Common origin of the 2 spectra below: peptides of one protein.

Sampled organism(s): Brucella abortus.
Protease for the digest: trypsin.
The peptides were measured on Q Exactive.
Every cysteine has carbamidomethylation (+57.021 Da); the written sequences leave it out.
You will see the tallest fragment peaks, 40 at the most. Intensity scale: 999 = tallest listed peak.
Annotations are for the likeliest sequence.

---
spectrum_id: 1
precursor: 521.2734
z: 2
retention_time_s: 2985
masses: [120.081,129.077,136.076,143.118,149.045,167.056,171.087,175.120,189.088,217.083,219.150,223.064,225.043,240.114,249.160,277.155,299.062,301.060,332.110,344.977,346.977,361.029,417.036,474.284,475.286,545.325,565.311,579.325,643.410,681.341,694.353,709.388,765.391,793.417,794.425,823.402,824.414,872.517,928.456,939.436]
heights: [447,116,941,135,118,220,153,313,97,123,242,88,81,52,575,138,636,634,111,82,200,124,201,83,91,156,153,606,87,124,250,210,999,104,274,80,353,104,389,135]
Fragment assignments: 175.12 y1 +R; 579.33 y5; 694.35 y6 +D; 765.39 y7 +A; 928.46 y8 +Y; 277.16 b2 +IY; 249.16 a2; 120.08 imm(F); 136.08 imm(Y)
Possible identities:
- IYADGLFSR	0.99

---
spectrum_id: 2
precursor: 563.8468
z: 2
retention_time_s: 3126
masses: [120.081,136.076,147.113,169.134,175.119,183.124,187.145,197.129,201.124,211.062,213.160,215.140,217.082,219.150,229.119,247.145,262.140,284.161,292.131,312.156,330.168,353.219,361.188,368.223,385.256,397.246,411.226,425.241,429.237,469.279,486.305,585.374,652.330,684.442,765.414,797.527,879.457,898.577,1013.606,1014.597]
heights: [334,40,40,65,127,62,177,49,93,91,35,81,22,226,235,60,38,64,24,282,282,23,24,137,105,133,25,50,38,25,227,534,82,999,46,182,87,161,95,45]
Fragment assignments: 175.12 y1 +R; 385.26 y3 +PL; 486.31 y4 +T; 585.37 y5 +V; 684.44 y6 +V; 797.53 y7 +I; 898.58 y8 +T; 1013.61 y9 +D; 229.12 b2 +LD; 330.17 b3 +T; 469.28 y4-NH3; 312.16 b3-H2O; 425.24 b4-H2O; 201.12 a2; 187.15 TI-CO internal; 197.13 TI-H2O internal; 213.16 IV internal; 215.14 TI internal; 217.08 DT internal; 397.25 VVTP internal; 429.24 DTIV internal
Possible identities:
- LDTIVVTPLR	0.99

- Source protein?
  Heme transporter BhuA (BruAb1_1345, Q57CF7).

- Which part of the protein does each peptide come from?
  LDTIVVTPLR (35-44), IYADGLFSR (248-256).

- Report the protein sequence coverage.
  The peptides include 19 of the 620 residues of the protein (3%).